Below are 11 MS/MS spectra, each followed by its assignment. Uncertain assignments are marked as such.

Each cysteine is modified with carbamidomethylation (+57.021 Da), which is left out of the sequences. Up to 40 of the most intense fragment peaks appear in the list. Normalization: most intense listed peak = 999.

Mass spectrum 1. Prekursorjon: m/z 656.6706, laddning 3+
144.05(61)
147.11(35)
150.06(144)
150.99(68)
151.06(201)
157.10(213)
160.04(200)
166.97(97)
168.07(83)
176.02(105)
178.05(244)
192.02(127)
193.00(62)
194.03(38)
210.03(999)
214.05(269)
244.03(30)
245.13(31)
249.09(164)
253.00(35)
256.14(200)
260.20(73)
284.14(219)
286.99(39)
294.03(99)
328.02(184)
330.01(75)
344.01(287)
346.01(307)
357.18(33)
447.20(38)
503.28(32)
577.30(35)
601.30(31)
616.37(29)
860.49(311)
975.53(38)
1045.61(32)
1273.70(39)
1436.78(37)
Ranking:
1. TM[+15.9949]PWYGKIDPFINELK (prob. 90%)
Modified residues: oxidation on M2
Mass error: +1.9 ppm
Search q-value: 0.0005
Precursor neutral mass: 1966.990 Da
Explained peaks: {"147.11": "y1", "249.09": "b2", "260.20": "y2", "503.28": "y4", "616.37": "y5", "860.49": "y7", "975.53": "y8", "1273.70": "y11", "1436.78": "y12"}

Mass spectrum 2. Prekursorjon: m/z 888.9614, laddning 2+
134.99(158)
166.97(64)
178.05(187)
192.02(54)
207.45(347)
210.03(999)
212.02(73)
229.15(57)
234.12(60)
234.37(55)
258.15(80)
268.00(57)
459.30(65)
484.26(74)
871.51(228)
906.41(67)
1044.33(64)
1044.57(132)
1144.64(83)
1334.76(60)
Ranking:
1. NFQDKCIPAMIAIQK (prob. 60%)
Precursor neutral mass: 1775.908 Da
Explained peaks: {"234.12": "a2", "258.15": "y2-NH3", "459.30": "y4", "871.51": "y8", "906.41": "b7", "1144.64": "y10"}

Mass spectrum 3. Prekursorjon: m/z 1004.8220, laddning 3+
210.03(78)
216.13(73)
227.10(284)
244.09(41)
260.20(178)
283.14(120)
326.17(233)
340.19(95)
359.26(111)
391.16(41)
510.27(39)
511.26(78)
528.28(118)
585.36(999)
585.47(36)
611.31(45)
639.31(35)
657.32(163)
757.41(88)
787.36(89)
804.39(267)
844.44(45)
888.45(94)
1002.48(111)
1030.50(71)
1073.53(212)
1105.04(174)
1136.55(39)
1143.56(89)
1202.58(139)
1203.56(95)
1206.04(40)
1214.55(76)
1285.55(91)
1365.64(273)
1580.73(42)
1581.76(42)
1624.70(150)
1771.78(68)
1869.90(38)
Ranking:
1. LDGKNEFPEISTTSKYEANMGDPEVLK (prob. 99%)
Modified residues: none
Mass error: +0.3 ppm
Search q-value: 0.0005
Precursor neutral mass: 3011.444 Da
Explained peaks: {"216.13": "internal SK", "227.10": "internal PE", "244.09": "internal NE", "260.20": "y2", "326.17": "internal PEV", "340.19": "internal PEI", "359.26": "y3", "391.16": "internal NEF", "510.27": "b5-H2O", "511.26": "b5-NH3", "528.28": "b5", "585.36": "y5", "639.31": "b6-H2O", "657.32": "b6", "757.41": "y7", "787.36": "b7-NH3", "804.39": "b7", "888.45": "y8", "1002.48": "y9", "1030.50": "b9", "1073.53": "y10", "1105.04": "y20++", "1143.56": "b10", "1202.58": "y11", "1206.04": "b22-NH3++", "1214.55": "b22++", "1365.64": "y12", "1580.73": "y14", "1869.90": "y17"}

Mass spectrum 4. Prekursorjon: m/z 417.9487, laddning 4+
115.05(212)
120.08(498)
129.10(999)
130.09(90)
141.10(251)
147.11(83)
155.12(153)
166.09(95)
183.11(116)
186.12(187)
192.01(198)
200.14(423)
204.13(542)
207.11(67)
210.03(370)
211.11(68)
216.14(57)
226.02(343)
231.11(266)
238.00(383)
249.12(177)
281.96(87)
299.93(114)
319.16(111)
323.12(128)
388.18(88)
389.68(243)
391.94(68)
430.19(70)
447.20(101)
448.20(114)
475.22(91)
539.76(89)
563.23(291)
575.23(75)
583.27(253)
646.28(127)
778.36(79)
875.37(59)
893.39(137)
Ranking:
1. NIEFSGKDSKDEDGK (prob. 99%)
Modified residues: none
Mass error: +1.1 ppm
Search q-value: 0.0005
Precursor neutral mass: 1667.766 Da
Explained peaks: {"120.08": "imm. F", "129.10": "y1-H2O", "130.09": "y1-NH3", "147.11": "y1", "186.12": "y2-H2O", "200.14": "a2", "204.13": "y2", "211.11": "b2-NH3", "216.14": "internal SK", "231.11": "y6+++", "319.16": "y3", "388.18": "internal SGKD", "389.68": "y7++", "430.19": "y4-H2O", "447.20": "y8++", "448.20": "y4", "539.76": "y10++", "563.23": "y5", "583.27": "y11++", "778.36": "y7", "875.37": "y8-H2O", "893.39": "y8"}

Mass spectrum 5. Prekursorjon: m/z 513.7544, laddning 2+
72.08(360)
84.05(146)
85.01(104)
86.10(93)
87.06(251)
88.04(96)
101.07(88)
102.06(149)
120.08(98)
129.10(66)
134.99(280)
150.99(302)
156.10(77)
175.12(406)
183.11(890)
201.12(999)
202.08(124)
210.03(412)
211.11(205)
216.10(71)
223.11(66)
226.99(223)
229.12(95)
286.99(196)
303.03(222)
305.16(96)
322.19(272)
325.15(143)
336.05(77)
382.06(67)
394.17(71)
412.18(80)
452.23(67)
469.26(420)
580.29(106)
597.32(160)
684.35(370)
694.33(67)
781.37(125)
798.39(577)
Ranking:
1. EVNSQFFR (prob. 99%)
Modified residues: none
Mass error: +1.2 ppm
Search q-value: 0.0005
Precursor neutral mass: 1025.494 Da
Explained peaks: {"72.08": "imm. V", "84.05": "imm. E-H2O", "87.06": "imm. N", "101.07": "imm. Q", "102.06": "a1", "120.08": "imm. F", "175.12": "y1", "201.12": "a2", "202.08": "internal NS", "211.11": "b2-H2O", "216.10": "internal SQ", "229.12": "b2", "305.16": "y2-NH3", "322.19": "y2", "325.15": "b3-H2O", "412.18": "b4-H2O", "452.23": "y3-NH3", "469.26": "y3", "580.29": "y4-NH3", "597.32": "y4", "684.35": "y5", "781.37": "y6-NH3", "798.39": "y6"}

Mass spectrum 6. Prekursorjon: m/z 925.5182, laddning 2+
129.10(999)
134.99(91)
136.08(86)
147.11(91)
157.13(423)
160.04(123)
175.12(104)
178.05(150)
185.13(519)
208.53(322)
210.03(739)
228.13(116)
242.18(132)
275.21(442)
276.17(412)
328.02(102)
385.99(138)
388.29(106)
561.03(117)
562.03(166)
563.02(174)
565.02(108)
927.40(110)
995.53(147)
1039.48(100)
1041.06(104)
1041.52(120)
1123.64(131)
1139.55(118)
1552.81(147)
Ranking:
1. AILNTDVKSYDEIIKK (prob. 90%)
Modified residues: none
Mass error: +1.2 ppm
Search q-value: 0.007
Precursor neutral mass: 1849.022 Da
Explained peaks: {"129.10": "y1-H2O", "136.08": "imm. Y", "147.11": "y1", "157.13": "a2", "185.13": "b2", "275.21": "y2", "388.29": "y3", "995.53": "y8", "1123.64": "y9", "1552.81": "y13"}

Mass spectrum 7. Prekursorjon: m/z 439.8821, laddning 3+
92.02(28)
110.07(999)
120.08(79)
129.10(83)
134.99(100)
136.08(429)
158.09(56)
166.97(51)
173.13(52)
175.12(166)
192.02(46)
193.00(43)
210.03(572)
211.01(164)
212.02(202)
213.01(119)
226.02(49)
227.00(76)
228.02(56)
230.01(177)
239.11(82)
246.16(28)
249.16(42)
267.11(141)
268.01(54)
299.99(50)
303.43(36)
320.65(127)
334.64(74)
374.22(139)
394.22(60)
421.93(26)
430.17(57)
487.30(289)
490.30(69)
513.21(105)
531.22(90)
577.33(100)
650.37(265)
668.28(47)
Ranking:
1. HEYTHYLQAR (prob. 99%)
Modified residues: none
Mass error: -1.3 ppm
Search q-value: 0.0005
Precursor neutral mass: 1316.624 Da
Explained peaks: {"110.07": "imm. H", "136.08": "imm. Y", "158.09": "y1-NH3", "175.12": "y1", "239.11": "a2", "246.16": "y2", "267.11": "b2", "334.64": "b5++", "374.22": "y3", "394.22": "y6++", "430.17": "b3", "487.30": "y4", "513.21": "b4-H2O", "531.22": "b4", "650.37": "y5", "668.28": "b5"}

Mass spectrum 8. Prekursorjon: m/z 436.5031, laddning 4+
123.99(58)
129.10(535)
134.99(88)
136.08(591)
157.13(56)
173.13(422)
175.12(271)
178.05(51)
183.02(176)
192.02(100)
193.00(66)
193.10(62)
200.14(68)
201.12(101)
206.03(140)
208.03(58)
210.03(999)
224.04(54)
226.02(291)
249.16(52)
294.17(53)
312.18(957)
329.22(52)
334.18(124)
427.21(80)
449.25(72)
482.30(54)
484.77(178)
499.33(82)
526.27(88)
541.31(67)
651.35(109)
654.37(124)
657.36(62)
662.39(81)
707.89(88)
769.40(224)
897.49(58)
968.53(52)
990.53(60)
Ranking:
1. KSILGYLAKDKVDHR (prob. 99%)
Modified residues: none
Mass error: -0.3 ppm
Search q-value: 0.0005
Precursor neutral mass: 1741.983 Da
Explained peaks: {"136.08": "imm. Y", "173.13": "internal SI-CO", "175.12": "y1", "200.14": "internal AK", "201.12": "internal SI", "312.18": "y2", "329.22": "b3", "334.18": "internal LGY", "427.21": "y3", "449.25": "y7++", "482.30": "b5-NH3", "484.77": "y8++", "499.33": "b5", "526.27": "y4", "541.31": "y9++", "651.35": "y11++", "654.37": "y5", "662.39": "b6", "707.89": "y12++", "769.40": "y6", "897.49": "y7", "968.53": "y8"}

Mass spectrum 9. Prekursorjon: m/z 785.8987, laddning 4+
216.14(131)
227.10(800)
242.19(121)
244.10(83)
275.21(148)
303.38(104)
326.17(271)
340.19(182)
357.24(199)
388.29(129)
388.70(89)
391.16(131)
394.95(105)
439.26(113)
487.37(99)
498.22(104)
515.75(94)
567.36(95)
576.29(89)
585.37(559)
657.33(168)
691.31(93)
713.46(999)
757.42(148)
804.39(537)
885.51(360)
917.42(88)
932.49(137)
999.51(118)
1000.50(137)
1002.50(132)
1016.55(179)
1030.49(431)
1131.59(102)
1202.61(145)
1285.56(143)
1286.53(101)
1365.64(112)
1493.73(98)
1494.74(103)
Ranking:
1. LDGKNEFPEISTTSKYEANMGDPEVLKK (prob. 90%)
Modified residues: none
Mass error: +8.7 ppm
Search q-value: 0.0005
Precursor neutral mass: 3139.566 Da
Explained peaks: {"216.14": "internal SK", "227.10": "internal PE", "242.19": "internal LK", "244.10": "internal NE", "275.21": "y2", "326.17": "internal PEV", "340.19": "internal PEI", "357.24": "y6++", "388.29": "y3", "391.16": "internal NEF", "439.26": "internal PEVL", "487.37": "y4", "515.75": "b9++", "567.36": "internal PEVLK", "657.33": "b6", "713.46": "y6", "804.39": "b7", "885.51": "y8", "999.51": "y18++", "1002.50": "a9", "1016.55": "y9", "1030.49": "b9", "1493.73": "y13", "1494.74": "y13 M+1"}

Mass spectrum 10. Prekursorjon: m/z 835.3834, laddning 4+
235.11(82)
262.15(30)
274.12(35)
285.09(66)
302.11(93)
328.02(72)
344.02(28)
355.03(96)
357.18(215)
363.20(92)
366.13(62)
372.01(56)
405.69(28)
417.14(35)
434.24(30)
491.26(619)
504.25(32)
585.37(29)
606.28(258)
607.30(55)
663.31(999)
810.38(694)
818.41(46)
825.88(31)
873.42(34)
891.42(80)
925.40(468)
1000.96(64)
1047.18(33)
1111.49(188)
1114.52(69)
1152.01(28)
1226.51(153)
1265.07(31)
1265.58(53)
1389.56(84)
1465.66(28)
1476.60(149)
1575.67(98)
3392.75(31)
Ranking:
1. NIEFSGKDSKDEDGKIVSYDWDFGDGATSR (prob. 99%)
Modified residues: none
Mass error: +1.0 ppm
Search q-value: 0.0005
Precursor neutral mass: 3337.504 Da
Explained peaks: {"235.11": "internal FS", "262.15": "y2", "274.12": "internal DW-CO", "302.11": "internal DW", "357.18": "b3", "363.20": "y3", "366.13": "internal SYD", "405.69": "y8++", "417.14": "internal DWD", "434.24": "y4", "491.26": "y5", "504.25": "b4", "606.28": "y6", "663.31": "y7", "810.38": "y8", "825.88": "b15++", "873.42": "b8-H2O", "891.42": "b8", "925.40": "y9", "1111.49": "y10", "1114.52": "b20++", "1226.51": "y11", "1265.07": "b22++", "1265.58": "b22++ M+1", "1389.56": "y12", "1465.66": "b13", "1476.60": "y13", "1575.67": "y14"}

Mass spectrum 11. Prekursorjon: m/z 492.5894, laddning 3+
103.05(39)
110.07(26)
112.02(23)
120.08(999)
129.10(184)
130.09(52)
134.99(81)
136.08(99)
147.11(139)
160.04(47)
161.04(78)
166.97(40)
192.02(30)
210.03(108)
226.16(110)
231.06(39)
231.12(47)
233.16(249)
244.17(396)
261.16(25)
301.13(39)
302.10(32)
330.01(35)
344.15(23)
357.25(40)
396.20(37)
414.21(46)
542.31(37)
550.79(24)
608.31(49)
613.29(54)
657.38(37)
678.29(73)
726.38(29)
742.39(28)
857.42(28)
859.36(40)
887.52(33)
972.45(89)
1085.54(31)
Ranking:
1. FLDDAEKHYLPK (prob. 99%)
Modified residues: none
Mass error: +0.5 ppm
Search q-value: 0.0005
Precursor neutral mass: 1474.746 Da
Explained peaks: {"110.07": "imm. H", "120.08": "imm. F", "129.10": "y1-H2O", "130.09": "y1-NH3", "136.08": "imm. Y", "147.11": "y1", "226.16": "y2-H2O", "231.06": "internal DD", "233.16": "a2", "244.17": "y2", "261.16": "b2", "301.13": "internal HY", "302.10": "internal DDA", "344.15": "internal LDD", "357.25": "y3", "414.21": "internal HYL", "542.31": "internal KHYL", "550.79": "y9++", "608.31": "y10++", "657.38": "y5"}

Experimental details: Proteins were digested with trypsin. Recorded with HCD fragmentation (instrument: Q Exactive HF).